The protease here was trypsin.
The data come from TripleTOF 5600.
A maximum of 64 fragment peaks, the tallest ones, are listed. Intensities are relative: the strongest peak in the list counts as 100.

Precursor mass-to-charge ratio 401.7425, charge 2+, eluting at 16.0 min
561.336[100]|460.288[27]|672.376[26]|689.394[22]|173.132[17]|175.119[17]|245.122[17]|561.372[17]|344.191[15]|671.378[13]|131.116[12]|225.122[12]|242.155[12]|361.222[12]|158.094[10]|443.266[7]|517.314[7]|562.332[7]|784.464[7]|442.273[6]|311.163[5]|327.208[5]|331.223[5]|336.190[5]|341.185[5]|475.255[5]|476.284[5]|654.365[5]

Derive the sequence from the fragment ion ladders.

The precursor, m/z 401.7425 with charge state 2+, has neutral mass 801.470 Da.

From a start of water plus a proton (19.018), the y ions read from the C-terminal end:
y1 175.119: +156.101 = R
y3 361.222: +186.103 = tentatively S + V, order unknown
y4 460.288: +99.066 = V
y5 561.336: +101.048 = T
y6 689.394: +128.058 = Q
Interval from the last y ion to the full peptide (MH+): 113.08 = L/I

Partial sequence: LQTV<186.103>R. L is written for L/I.

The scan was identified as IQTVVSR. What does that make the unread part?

- VS: calculated 186.100, observed 186.103
Calculated mass 801.471 Da; observed 801.470 Da.

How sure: secure
Labelled peaks: 561.336: y5, 460.288: y4, 672.376: y6-NH3, 689.394: y6, 175.119: y1, 245.122: y2-NH3, 344.191: y3-NH3, 671.378: y6-H2O, 225.122: b2-NH3, 361.222: y3, 158.094: y1-NH3, 443.266: y4-NH3